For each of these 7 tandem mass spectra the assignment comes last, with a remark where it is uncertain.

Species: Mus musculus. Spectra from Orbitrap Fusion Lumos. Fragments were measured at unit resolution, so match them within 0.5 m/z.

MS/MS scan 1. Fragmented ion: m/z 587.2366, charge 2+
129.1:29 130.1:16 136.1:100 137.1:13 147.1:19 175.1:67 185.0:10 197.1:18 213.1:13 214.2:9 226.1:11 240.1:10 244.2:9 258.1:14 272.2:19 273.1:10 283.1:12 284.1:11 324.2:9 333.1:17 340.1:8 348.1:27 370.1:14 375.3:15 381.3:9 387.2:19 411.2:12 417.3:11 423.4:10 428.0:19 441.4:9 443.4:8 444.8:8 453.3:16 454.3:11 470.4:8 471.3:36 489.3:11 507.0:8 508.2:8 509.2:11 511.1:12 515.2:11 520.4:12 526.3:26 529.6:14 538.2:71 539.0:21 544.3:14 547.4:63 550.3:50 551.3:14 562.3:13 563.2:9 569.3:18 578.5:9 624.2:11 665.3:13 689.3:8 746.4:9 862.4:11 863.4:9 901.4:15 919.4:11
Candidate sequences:
#1 GRS(ph)QDYPDR (99%)
PTMs: phosphorylation on S3; Protein: Regulating synaptic membrane exocytosis protein 1 (Rims1, Q99NE5); Precursor neutral mass: 1172.459 Da
Identified fragments:
129.1 29 unknown
130.1 16 unknown
136.1 100 Y immonium
137.1 13 unknown
147.1 19 unknown
175.1 67 y1
185.0 10 unknown
197.1 18 b2-NH3
213.1 13 unknown
214.2 9 unknown
226.1 11 unknown
240.1 10 unknown
244.2 9 unknown
258.1 14 unknown
272.2 19 y2-H2O
273.1 10 unknown
283.1 12 b3-H3PO4
284.1 11 unknown
324.2 9 unknown
333.1 17 unknown
340.1 8 unknown
348.1 27 unknown
370.1 14 y3-NH3
375.3 15 unknown
381.3 9 b3
387.2 19 y3
411.2 12 b4-H3PO4
417.3 11 unknown
423.4 10 unknown
428.0 19 unknown
441.4 9 unknown
443.4 8 unknown
444.8 8 unknown
453.3 16 unknown
454.3 11 unknown
470.4 8 unknown
471.3 36 unknown
489.3 11 unknown
507.0 8 unknown
508.2 8 unknown
509.2 11 b4
511.1 12 unknown
515.2 11 unknown
520.4 12 unknown
526.3 26 b5-H3PO4
529.6 14 unknown
538.2 71 precursor-H3PO4²⁺
539.0 21 unknown
544.3 14 unknown
547.4 63 unknown
550.3 50 y4
551.3 14 y4 13C
562.3 13 unknown
563.2 9 unknown
569.3 18 unknown
578.5 9 precursor-H2O²⁺
624.2 11 b5
665.3 13 y5
689.3 8 b6-H3PO4
746.4 9 unknown
862.4 11 y7-H3PO4
863.4 9 unknown
901.4 15 b8-H3PO4
919.4 11 unknown

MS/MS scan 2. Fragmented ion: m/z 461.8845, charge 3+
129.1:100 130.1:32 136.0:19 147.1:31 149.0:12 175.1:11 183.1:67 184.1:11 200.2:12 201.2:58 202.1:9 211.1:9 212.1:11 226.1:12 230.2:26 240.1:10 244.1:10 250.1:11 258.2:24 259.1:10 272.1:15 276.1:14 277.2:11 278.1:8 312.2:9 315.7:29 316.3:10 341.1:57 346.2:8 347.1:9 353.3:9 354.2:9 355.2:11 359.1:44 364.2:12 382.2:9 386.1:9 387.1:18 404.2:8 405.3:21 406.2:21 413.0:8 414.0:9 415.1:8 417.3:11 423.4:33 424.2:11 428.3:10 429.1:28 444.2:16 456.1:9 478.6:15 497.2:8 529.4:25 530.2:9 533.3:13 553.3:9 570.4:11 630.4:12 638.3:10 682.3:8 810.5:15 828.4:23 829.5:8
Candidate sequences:
#1 EVTKES(ph)PKEEK (75%)
#2 EVT(ph)KESPKEEK (25%)
Protein: Neurofilament medium polypeptide (Nefm, P08553); Precursor neutral mass: 1382.632 Da
Identified fragments, taking the likeliest candidate:
129.1 100 y1-H2O
130.1 32 unknown
136.0 19 unknown
147.1 31 y1
149.0 12 unknown
175.1 11 unknown
183.1 67 unknown
184.1 11 unknown
200.2 12 unknown
201.2 58 a2
202.1 9 unknown
211.1 9 unknown
212.1 11 unknown
226.1 12 unknown
230.2 26 unknown
240.1 10 unknown
244.1 10 unknown
250.1 11 unknown
258.2 24 unknown
259.1 10 unknown
272.1 15 unknown
276.1 14 y2
277.2 11 unknown
278.1 8 unknown
312.2 9 b3-H2O
315.7 29 y5²⁺
316.3 10 unknown
341.1 57 unknown
346.2 8 unknown
347.1 9 unknown
353.3 9 unknown
354.2 9 unknown
355.2 11 unknown
359.1 44 unknown
364.2 12 unknown
382.2 9 unknown
386.1 9 unknown
387.1 18 unknown
404.2 8 unknown
405.3 21 y3
406.2 21 unknown
413.0 8 unknown
414.0 9 unknown
415.1 8 unknown
417.3 11 unknown
423.4 33 unknown
424.2 11 unknown
428.3 10 unknown
429.1 28 unknown
444.2 16 unknown
456.1 9 precursor-H2O³⁺
478.6 15 unknown
497.2 8 unknown
529.4 25 y9-H3PO4²⁺
530.2 9 unknown
533.3 13 y4
553.3 9 unknown
570.4 11 unknown
630.4 12 y5
638.3 10 unknown
682.3 8 unknown
810.5 15 unknown
828.4 23 y7-H3PO4
829.5 8 y7-H3PO4 13C

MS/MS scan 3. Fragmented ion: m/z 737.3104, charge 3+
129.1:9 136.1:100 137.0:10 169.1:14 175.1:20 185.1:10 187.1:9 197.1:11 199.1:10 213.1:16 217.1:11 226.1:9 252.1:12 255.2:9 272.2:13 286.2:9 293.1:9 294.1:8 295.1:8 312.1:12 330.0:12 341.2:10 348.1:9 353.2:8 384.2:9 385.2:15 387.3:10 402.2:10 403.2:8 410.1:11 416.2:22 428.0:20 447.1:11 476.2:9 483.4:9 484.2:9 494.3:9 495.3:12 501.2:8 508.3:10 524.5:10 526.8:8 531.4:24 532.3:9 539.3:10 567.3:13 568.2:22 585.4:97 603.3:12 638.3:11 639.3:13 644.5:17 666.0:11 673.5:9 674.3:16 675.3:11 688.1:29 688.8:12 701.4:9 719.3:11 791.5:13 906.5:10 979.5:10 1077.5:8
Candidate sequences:
#1 S(ph)FTEIDTGEDEDFLDLQR (80%)
#2 SFT(ph)EIDTGEDEDFLDLQR (15%)
Protein: Potassium voltage-gated channel subfamily B member 2 (Kcnb2, A6H8H5); Precursor neutral mass: 2208.909 Da
Identified fragments, taking the likeliest candidate:
129.1 9 unknown
136.1 100 unknown
137.0 10 unknown
169.1 14 unknown
175.1 20 y1
185.1 10 unknown
187.1 9 unknown
197.1 11 unknown
199.1 10 unknown
213.1 16 unknown
217.1 11 b2-H3PO4
226.1 9 unknown
252.1 12 unknown
255.2 9 unknown
272.2 13 unknown
286.2 9 y2-NH3
293.1 9 unknown
294.1 8 unknown
295.1 8 unknown
312.1 12 unknown
330.0 12 unknown
341.2 10 unknown
348.1 9 unknown
353.2 8 unknown
384.2 9 unknown
385.2 15 unknown
387.3 10 unknown
402.2 10 unknown
403.2 8 unknown
410.1 11 unknown
416.2 22 b3
428.0 20 unknown
447.1 11 unknown
476.2 9 unknown
483.4 9 unknown
484.2 9 unknown
494.3 9 unknown
495.3 12 unknown
501.2 8 unknown
508.3 10 unknown
524.5 10 unknown
526.8 8 unknown
531.4 24 unknown
532.3 9 unknown
539.3 10 b10-H3PO4²⁺
567.3 13 unknown
568.2 22 unknown
585.4 97 unknown
603.3 12 unknown
638.3 11 unknown
639.3 13 unknown
644.5 17 y5
666.0 11 unknown
673.5 9 unknown
674.3 16 unknown
675.3 11 unknown
688.1 29 unknown
688.8 12 unknown
701.4 9 unknown
719.3 11 y12²⁺
791.5 13 y6
906.5 10 y7
979.5 10 unknown
1077.5 8 b10-H3PO4

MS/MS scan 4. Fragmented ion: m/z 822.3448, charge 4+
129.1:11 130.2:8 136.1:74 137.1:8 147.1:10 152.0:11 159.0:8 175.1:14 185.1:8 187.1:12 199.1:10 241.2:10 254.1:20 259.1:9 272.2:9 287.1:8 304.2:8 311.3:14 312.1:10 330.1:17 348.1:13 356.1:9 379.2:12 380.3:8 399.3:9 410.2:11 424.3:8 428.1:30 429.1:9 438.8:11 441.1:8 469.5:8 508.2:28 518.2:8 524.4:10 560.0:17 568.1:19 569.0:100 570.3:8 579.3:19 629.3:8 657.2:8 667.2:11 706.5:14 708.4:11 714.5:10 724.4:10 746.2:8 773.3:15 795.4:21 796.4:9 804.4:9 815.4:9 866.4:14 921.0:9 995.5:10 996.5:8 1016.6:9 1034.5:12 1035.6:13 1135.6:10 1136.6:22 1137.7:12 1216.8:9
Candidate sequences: no reliable match
Precursor neutral mass: 3285.350 Da

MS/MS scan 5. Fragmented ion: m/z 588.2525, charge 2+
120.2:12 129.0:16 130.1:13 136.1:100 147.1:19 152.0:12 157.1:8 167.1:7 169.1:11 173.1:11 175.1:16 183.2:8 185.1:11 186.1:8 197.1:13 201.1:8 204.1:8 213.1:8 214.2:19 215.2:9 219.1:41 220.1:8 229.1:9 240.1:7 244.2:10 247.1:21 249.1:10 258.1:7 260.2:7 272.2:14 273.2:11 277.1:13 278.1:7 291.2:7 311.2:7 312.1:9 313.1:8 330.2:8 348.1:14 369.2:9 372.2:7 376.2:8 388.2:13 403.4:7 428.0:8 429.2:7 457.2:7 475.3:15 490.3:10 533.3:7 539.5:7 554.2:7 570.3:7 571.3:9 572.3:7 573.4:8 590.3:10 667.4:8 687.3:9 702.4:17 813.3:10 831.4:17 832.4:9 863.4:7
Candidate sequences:
#1 VFELNS(ph)DSGK (85%)
#2 VFELNSDS(ph)GK (10%)
PTMs: phosphorylation on S6; Protein: BSD domain-containing protein 1 (Bsdc1, Q80Y55); Precursor neutral mass: 1174.490 Da
Identified fragments, taking the likeliest candidate:
120.2 12 F immonium
129.0 16 y1-H2O
130.1 13 unknown
136.1 100 unknown
147.1 19 y1
152.0 12 unknown
157.1 8 unknown
167.1 7 unknown
169.1 11 unknown
173.1 11 unknown
175.1 16 unknown
183.2 8 unknown
185.1 11 unknown
186.1 8 unknown
197.1 13 unknown
201.1 8 unknown
204.1 8 y2
213.1 8 unknown
214.2 19 unknown
215.2 9 unknown
219.1 41 a2
220.1 8 unknown
229.1 9 b2-H2O
240.1 7 unknown
244.2 10 unknown
247.1 21 b2
249.1 10 unknown
258.1 7 unknown
260.2 7 unknown
272.2 14 unknown
273.2 11 unknown
277.1 13 unknown
278.1 7 unknown
291.2 7 y3
311.2 7 unknown
312.1 9 unknown
313.1 8 unknown
330.2 8 unknown
348.1 14 a3
369.2 9 unknown
372.2 7 unknown
376.2 8 b3
388.2 13 y4-H2O
403.4 7 unknown
428.0 8 unknown
429.2 7 unknown
457.2 7 unknown
475.3 15 y5-H3PO4
490.3 10 unknown
533.3 7 unknown
539.5 7 unknown
554.2 7 unknown
570.3 7 unknown
571.3 9 unknown
572.3 7 unknown
573.4 8 y5
590.3 10 unknown
667.4 8 unknown
687.3 9 y6
702.4 17 y7-H3PO4
813.3 10 unknown
831.4 17 y8-H3PO4
832.4 9 y8-H3PO4 13C
863.4 7 unknown

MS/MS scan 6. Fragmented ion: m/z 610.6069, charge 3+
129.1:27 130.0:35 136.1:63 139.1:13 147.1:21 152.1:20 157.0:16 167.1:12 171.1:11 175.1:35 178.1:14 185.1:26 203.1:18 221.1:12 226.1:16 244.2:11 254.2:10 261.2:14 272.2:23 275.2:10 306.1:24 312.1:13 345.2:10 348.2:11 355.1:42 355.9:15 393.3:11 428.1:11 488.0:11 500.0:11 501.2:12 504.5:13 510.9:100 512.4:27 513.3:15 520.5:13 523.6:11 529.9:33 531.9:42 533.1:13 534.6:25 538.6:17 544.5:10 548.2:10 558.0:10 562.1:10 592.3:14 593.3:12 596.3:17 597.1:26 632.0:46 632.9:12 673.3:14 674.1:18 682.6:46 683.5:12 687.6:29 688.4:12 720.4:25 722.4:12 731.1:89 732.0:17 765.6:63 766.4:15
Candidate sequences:
#1 TTS(ph)PTAESVRPTESMR (80%)
#2 TTSPT(ph)AESVRPTESMR (20%)
Protein: Hormone-sensitive lipase (Lipe, P54310); Precursor neutral mass: 1828.799 Da
Identified fragments, taking the likeliest candidate:
129.1 27 unknown
130.0 35 unknown
136.1 63 unknown
139.1 13 unknown
147.1 21 unknown
152.1 20 unknown
157.0 16 unknown
167.1 12 unknown
171.1 11 unknown
175.1 35 y1
178.1 14 unknown
185.1 26 unknown
203.1 18 b2
221.1 12 unknown
226.1 16 unknown
244.2 11 unknown
254.2 10 unknown
261.2 14 unknown
272.2 23 unknown
275.2 10 unknown
306.1 24 y2
312.1 13 unknown
345.2 10 unknown
348.2 11 unknown
355.1 42 y9³⁺
355.9 15 unknown
393.3 11 y3
428.1 11 b8²⁺
488.0 11 unknown
500.0 11 unknown
501.2 12 unknown
504.5 13 unknown
510.9 100 unknown
512.4 27 unknown
513.3 15 unknown
520.5 13 unknown
523.6 11 unknown
529.9 33 unknown
531.9 42 y9²⁺
533.1 13 unknown
534.6 25 unknown
538.6 17 unknown
544.5 10 unknown
548.2 10 unknown
558.0 10 unknown
562.1 10 unknown
592.3 14 unknown
593.3 12 unknown
596.3 17 y10²⁺
597.1 26 unknown
632.0 46 y11²⁺
632.9 12 unknown
673.3 14 unknown
674.1 18 unknown
682.6 46 y12²⁺
683.5 12 unknown
687.6 29 unknown
688.4 12 unknown
720.4 25 y6
722.4 12 unknown
731.1 89 y13²⁺
732.0 17 unknown
765.6 63 y14-H3PO4²⁺
766.4 15 unknown

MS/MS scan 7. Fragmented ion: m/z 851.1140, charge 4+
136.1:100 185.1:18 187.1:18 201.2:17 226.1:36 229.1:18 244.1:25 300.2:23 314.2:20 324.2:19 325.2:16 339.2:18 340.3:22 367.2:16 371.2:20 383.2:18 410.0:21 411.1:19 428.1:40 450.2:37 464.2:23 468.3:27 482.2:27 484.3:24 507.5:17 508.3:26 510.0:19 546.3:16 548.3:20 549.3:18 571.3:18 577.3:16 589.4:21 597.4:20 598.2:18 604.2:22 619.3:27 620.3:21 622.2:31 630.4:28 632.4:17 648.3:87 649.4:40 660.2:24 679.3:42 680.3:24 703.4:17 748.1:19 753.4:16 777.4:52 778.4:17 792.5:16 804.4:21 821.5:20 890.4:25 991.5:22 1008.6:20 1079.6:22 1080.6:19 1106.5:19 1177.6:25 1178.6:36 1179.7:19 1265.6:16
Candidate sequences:
#1 TT(ph)PPESAPQNGPS(ph)PMAALMSVADTLGTAHS(ph)PK (45%)
#2 TTPPES(ph)APQNGPS(ph)PMAALMSVADTLGTAHS(ph)PK (25%)
#3 TT(ph)PPES(ph)APQNGPSPMAALMSVADTLGTAHS(ph)PK (10%)
#4 T(ph)TPPESAPQNGPS(ph)PMAALMSVADTLGTAHS(ph)PK (10%)
Protein: Probable E3 ubiquitin-protein ligase IRF2BPL (Irf2bpl, Q8K3X4); Precursor neutral mass: 3400.427 Da
Identified fragments, taking the likeliest candidate:
136.1 100 unknown
185.1 18 b2-H3PO4
187.1 18 unknown
201.2 17 unknown
226.1 36 y2-H2O
229.1 18 unknown
244.1 25 y2
300.2 23 unknown
314.2 20 unknown
324.2 19 unknown
325.2 16 unknown
339.2 18 unknown
340.3 22 y7-H3PO4²⁺
367.2 16 unknown
371.2 20 unknown
383.2 18 unknown
410.0 21 unknown
411.1 19 y3
428.1 40 unknown
450.2 37 y4-H3PO4
464.2 23 unknown
468.3 27 unknown
482.2 27 unknown
484.3 24 unknown
507.5 17 unknown
508.3 26 b5-H3PO4
510.0 19 unknown
546.3 16 unknown
548.3 20 y4
549.3 18 unknown
571.3 18 unknown
577.3 16 unknown
589.4 21 y11²⁺
597.4 20 unknown
598.2 18 unknown
604.2 22 unknown
619.3 27 y5
620.3 21 unknown
622.2 31 unknown
630.4 28 unknown
632.4 17 unknown
648.3 87 unknown
649.4 40 unknown
660.2 24 y19³⁺
679.3 42 y7-H3PO4
680.3 24 y7-H3PO4 13C
703.4 17 unknown
748.1 19 y21³⁺ or y14²⁺
753.4 16 unknown
777.4 52 y7
778.4 17 y7 13C
792.5 16 y8-H3PO4
804.4 21 y15²⁺
821.5 20 unknown
890.4 25 y8
991.5 22 y9
1008.6 20 unknown
1079.6 22 y11-H3PO4
1080.6 19 y11-H3PO4 13C
1106.5 19 y10
1177.6 25 y11
1178.6 36 y12-H3PO4
1179.7 19 y12-H3PO4 13C
1265.6 16 y13-H3PO4